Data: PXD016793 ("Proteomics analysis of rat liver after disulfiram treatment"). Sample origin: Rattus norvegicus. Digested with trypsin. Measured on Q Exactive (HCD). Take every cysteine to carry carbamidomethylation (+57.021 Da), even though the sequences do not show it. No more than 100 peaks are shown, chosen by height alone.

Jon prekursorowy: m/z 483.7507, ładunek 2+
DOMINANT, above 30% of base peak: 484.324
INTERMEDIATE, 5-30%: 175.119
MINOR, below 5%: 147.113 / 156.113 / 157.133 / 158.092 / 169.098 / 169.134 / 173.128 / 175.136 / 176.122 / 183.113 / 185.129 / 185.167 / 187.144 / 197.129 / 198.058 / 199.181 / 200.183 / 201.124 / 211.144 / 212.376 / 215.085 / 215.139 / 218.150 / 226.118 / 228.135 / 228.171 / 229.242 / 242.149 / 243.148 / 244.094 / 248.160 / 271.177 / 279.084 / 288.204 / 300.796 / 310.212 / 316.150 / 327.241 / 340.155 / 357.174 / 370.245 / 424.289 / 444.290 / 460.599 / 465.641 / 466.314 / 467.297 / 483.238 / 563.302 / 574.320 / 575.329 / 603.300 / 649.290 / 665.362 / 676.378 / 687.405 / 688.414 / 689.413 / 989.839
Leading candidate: M[Oxidation]MLMGLVR
Match confidence: low, 55%
Lower-ranked matches: MM[Oxidation]LMGLVR (low, 40%)
Positional isomers that this scan does not fully resolve.
Precursor neutral mass: 965.487 Da
Assigned peaks, assuming the first: y(1)-NH3+ = 158.092 | y(1)+ = 175.119 | y(1)+ iso1 = 176.122 | b(2)-CH4SO+ = 215.085 | b(2)+ = 279.084 | y(3)-NH3+ = 370.245 | y(4)+ = 444.290 | y(5)+ = 575.329 | y(6)+ = 688.414 | y(6)+ iso1 = 689.413